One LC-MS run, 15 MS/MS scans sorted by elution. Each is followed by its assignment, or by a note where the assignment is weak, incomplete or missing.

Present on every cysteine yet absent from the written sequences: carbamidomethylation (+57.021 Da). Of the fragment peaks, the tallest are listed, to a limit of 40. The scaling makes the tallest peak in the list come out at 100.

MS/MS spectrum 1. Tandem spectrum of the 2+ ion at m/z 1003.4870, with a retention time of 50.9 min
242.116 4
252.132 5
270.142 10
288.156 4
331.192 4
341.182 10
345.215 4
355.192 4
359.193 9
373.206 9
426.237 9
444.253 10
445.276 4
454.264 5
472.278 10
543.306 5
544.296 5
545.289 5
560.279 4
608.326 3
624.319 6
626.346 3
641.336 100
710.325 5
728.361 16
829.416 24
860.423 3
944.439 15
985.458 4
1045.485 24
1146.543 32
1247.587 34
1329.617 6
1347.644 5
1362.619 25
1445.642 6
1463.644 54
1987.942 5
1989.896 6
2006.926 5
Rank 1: VSTAIATDTTTDTSPPSQGR
Est. probability: 99%
Modified residues: none | Error: -0.3 ppm | Observed mass: 2004.959 Da
Peaks accounted for:
ion	m/z
y6	641.336
y7	728.361
y8	829.416
y9	944.439
y10	1045.485
y11	1146.543
y12	1247.587
y13	1362.619
y14	1463.644
b3	288.156
b4	359.193
b5	472.278
b6	543.306
b9	860.423
y6-NH3	624.319
y14-H2O	1445.642
b3-H2O	270.142
b4-H2O	341.182
b5-H2O	454.264
b7-H2O	626.346
b14-H2O	1347.644
internal STAI	373.206

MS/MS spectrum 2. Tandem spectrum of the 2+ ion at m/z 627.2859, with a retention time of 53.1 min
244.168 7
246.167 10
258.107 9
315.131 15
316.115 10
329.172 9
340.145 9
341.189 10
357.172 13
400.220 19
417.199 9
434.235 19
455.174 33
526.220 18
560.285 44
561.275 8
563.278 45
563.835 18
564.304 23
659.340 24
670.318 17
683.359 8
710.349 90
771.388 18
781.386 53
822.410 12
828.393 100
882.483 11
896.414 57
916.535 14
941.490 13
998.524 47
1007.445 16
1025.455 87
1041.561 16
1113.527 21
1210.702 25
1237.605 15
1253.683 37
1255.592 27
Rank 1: EVEDAFETSAR
Est. probability: 99%
Modified residues: none | Error: +0.1 ppm | Observed mass: 1252.557 Da
Peaks accounted for:
ion	m/z
y4	434.235
y5	563.278
y6	710.349
y7	781.386
y8	896.414
y9	1025.455
y9-H2O	1007.445
b4-H2O	455.174
b5-H2O	526.220
internal EDA	316.115

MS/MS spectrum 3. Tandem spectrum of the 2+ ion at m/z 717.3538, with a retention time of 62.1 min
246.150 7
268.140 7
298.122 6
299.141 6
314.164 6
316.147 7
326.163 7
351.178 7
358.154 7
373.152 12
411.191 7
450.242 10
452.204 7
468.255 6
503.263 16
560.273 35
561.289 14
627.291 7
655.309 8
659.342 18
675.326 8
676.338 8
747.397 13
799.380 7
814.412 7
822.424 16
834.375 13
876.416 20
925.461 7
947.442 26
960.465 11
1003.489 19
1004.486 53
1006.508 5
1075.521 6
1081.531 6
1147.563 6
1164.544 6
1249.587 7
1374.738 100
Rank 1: LASSQAEADTWVR
Est. probability: 90%
Modified residues: none | Error: -1.1 ppm | Observed mass: 1432.693 Da
Peaks accounted for:
ion	m/z
y5	676.338
y7	876.416
y8	947.442
y9	1075.521
y11	1249.587

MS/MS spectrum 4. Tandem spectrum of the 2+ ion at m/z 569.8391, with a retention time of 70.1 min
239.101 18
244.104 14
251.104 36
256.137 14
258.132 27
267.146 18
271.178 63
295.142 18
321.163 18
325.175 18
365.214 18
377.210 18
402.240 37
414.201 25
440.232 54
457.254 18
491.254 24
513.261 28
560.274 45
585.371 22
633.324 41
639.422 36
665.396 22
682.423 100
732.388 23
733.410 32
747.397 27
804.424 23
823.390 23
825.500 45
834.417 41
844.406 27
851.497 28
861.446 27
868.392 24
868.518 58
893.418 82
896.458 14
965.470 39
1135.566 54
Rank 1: KVMLLPFYK
Est. probability: 75%
Observed mass: 1137.664 Da
Peaks accounted for:
ion	m/z
y3	457.254
b5	585.371
b6	682.423
b6-NH3	665.396

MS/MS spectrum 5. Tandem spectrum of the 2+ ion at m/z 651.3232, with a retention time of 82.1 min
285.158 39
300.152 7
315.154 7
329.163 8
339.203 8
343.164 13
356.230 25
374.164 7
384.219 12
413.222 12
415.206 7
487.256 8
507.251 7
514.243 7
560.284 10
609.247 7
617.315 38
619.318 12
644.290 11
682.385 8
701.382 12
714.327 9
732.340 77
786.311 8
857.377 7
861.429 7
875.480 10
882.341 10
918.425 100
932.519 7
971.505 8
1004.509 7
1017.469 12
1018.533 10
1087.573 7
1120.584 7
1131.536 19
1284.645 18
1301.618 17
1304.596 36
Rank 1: GLNVWDGFTHR
Est. probability: 99%
Modified residues: none | Error: +0.4 ppm | Observed mass: 1300.632 Da
Peaks accounted for:
ion	m/z
y3	413.222
y4	560.284
y5	617.315
y6	732.340
y7	918.425
y9	1131.536
b3	285.158
b4	384.219
y5-H2O++	300.152
y6-H2O	714.327
a4	356.230

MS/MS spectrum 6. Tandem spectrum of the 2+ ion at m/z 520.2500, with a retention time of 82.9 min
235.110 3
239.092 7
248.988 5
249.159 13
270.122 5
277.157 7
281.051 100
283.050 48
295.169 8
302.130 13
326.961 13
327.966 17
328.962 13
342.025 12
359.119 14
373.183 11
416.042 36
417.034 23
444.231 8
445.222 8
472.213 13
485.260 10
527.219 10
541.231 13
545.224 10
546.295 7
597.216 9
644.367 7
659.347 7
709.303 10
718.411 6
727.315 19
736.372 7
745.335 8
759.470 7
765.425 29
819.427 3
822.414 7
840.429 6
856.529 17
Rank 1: SVDAGDLSLY
Est. probability: 90%
Modified residues: none | Error: -1.4 ppm | Observed mass: 1038.485 Da
Peaks accounted for:
ion	m/z
y2	295.169
b3	302.130
b6	545.224
b8	745.335
y2-H2O	277.157
b6-H2O	527.219
b8-H2O	727.315

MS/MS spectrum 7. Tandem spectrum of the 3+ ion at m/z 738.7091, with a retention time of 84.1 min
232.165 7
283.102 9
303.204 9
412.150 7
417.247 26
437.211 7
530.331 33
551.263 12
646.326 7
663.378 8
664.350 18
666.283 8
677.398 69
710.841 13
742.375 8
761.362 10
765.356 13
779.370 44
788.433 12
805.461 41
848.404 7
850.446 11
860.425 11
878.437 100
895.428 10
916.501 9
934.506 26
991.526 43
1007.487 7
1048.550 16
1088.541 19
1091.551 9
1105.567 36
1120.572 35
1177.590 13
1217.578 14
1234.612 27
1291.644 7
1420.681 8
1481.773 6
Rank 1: IAM[+15.9949]QYLAALGGGSGNEYEILK
Est. probability: 90%
Modified residues: oxidation on M3 | Error: +0.7 ppm | Observed mass: 2213.105 Da
Peaks accounted for:
ion	m/z
b8	878.437
b9	991.526
b10	1048.550
b11	1105.567
b15	1420.681
b8-H2O	860.425
b11-NH3	1088.541
a8	850.446

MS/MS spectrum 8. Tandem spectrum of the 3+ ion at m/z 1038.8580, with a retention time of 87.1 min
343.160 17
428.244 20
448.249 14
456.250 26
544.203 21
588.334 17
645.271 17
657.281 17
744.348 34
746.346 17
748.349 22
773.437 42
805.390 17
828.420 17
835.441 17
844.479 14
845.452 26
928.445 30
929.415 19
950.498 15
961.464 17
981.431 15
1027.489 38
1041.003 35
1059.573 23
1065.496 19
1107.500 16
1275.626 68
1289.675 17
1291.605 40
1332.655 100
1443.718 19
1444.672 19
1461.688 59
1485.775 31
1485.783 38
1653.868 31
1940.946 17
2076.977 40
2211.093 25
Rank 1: AVESEEVTTVSESLPAPVTESQAPVEVTTK
Est. probability: 90%
Modified residues: none | Error: +0.6 ppm | Observed mass: 3113.552 Da
Peaks accounted for:
ion	m/z
y7	773.437
y8	844.479
y10	1059.573
y12	1289.675
y14	1485.783
y16	1653.868
b6	645.271
b7	744.348
b14	1461.688
b10-H2O	1027.489

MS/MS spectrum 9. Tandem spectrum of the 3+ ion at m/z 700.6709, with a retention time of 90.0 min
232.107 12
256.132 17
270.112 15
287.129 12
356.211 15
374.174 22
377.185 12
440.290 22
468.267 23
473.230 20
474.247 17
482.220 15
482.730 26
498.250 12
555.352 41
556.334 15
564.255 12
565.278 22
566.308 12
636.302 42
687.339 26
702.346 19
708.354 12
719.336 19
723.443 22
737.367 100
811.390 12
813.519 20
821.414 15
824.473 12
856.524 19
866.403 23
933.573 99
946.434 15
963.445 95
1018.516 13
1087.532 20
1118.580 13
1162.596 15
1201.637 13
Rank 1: IVMELYADTTPETAENFR
Est. probability: 90%
Modified residues: none | Error: +1.3 ppm | Observed mass: 2098.991 Da
Peaks accounted for:
ion	m/z
y4	565.278
y5	636.302
y6	737.367
y7	866.403
y8	963.445
y6-H2O	719.336
y8-NH3	946.434
y8-H2O++	473.230
internal MEL	374.174

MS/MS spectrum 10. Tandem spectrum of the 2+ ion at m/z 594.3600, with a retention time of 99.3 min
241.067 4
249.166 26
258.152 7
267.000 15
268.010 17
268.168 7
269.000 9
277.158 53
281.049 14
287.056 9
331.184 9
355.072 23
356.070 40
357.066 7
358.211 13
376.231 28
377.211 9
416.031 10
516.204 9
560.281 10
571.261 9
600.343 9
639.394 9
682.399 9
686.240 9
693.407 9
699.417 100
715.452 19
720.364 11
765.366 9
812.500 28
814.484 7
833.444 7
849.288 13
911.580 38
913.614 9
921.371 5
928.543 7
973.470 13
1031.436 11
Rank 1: YLVLPGLISGR
Est. probability: 90%
Modified residues: none | Error: -1.6 ppm | Observed mass: 1186.705 Da
Peaks accounted for:
ion	m/z
y7	699.417
y8	812.500
y9	911.580
b2	277.158
y7-NH3	682.399
b3-H2O	358.211
internal LPG	268.168

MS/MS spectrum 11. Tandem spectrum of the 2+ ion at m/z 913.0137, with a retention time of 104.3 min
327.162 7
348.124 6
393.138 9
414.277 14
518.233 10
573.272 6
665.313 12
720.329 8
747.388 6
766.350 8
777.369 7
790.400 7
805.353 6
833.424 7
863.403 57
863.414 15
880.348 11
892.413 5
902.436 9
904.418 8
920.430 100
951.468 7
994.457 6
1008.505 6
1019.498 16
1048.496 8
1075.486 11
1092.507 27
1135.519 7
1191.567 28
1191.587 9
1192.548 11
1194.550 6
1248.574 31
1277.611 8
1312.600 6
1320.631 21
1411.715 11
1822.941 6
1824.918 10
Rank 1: KPDISKAKEVLGWEPK
Est. probability: 60%
Observed mass: 1824.013 Da
Peaks accounted for: none made

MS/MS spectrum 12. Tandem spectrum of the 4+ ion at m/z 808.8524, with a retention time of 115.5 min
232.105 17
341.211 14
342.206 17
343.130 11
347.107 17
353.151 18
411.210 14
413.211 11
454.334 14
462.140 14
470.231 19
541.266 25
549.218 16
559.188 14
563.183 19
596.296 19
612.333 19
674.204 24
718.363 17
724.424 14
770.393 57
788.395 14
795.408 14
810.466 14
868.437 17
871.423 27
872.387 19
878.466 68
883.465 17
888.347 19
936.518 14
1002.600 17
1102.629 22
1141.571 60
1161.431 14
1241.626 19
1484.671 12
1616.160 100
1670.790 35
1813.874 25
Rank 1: ETCADDPVSGECVAAWDEVEELSAAASHAR
Est. probability: 90%
Modified residues: only the fixed ones | Error: +2.6 ppm | Observed mass: 3231.380 Da
Peaks accounted for:
ion	m/z
y6	612.333
y8	770.393
y9	883.465
y11	1141.571
y14	1484.671
y15	1670.790
y16++	871.423
b8	888.347
b11	1161.431
b5-H2O	559.188
b6-H2O	674.204
internal CAD	347.107
internal PVSGE	470.231

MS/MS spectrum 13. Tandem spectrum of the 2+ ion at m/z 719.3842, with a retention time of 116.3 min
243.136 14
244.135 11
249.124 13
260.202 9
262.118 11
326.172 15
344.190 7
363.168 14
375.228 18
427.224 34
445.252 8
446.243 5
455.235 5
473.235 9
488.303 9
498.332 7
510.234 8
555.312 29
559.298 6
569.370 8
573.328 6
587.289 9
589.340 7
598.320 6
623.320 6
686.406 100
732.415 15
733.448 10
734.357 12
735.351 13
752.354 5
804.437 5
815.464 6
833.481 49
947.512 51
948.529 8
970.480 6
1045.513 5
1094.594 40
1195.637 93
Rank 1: IETTKGGSGSYPIK
Est. probability: 90%
Modified residues: none | Error: +1.9 ppm | Observed mass: 1436.754 Da
Peaks accounted for:
ion	m/z
y2	260.202
y11	1094.594
y12	1195.637
y12++	598.320
b2	243.136
b5	573.328
b7++	344.190
y5-H2O	589.340
b3-H2O	326.172
b4-H2O	427.224
b5-H2O	555.312

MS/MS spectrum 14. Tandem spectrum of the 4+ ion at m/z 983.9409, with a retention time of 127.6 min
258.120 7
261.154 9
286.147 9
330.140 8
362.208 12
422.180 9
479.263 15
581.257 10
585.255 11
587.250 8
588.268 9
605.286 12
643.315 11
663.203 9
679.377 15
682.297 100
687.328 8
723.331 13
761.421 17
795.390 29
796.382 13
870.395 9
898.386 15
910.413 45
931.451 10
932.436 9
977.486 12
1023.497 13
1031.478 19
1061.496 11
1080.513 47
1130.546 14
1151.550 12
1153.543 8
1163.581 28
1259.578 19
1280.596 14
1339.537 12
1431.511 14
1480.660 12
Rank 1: FITPEGEQEVECEEDVYVLDAAEEAGLDLPYSCR
Est. probability: 90%
Modified residues: only the fixed ones | Error: +1.3 ppm | Observed mass: 3931.734 Da
Peaks accounted for:
ion	m/z
y3	422.180
y4	585.255
y5	682.297
y6	795.390
y7	910.413
y8	1023.497
y9	1080.513
y10	1151.550
y11	1280.596
y13	1480.660
b3	362.208
b9	1031.478
b10	1130.546
b11	1259.578
y17-NH3++	931.451

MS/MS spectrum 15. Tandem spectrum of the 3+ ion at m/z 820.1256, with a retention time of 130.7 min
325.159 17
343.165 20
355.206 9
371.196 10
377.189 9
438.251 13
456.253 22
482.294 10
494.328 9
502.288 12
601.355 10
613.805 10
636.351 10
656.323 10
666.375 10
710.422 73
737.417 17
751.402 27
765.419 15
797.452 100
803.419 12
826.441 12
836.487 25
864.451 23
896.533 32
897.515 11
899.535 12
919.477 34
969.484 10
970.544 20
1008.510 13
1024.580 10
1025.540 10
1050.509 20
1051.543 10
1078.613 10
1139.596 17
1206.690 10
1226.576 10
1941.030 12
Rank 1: EVNIPIAVLGAEIDQVSPPELVR
Est. probability: 50%
Other candidates: EVNLPIAVLGAEIDQVSPPELVR (confidence 50%)
Observed mass: 2457.355 Da
Peaks accounted for, assuming the first:
ion	m/z
y6	710.422
y7	797.452
y8	896.533
y9	1024.580
y10	1139.596
b3	343.165
b4	456.253
b6	666.375
b7	737.417
b8	836.487
b12	1206.690
y15-NH3++	803.419
internal LGAE	371.196

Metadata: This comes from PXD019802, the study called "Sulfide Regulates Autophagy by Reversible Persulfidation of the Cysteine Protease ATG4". The sample material stems from Arabidopsis thaliana. Leaf proteins were tag-switch labelled and persulfidated proteins enriched on streptavidin beads, TCA/acetone precipitated and trypsin digested. Analysis by nano-LC-MS/MS on a TripleTOF 5600, with DDA for the spectral library and SWATH-DIA for quantitation. Sample conditions: genotype: wild type; material: leaf; treatment: abscisic acid; time: 3 h; medium: soil; extract: persulfidated proteins (tag-switch, streptavidin enrichment). Enzymatic digestion was performed using trypsin. The instrument in this experiment was TripleTOF 5600.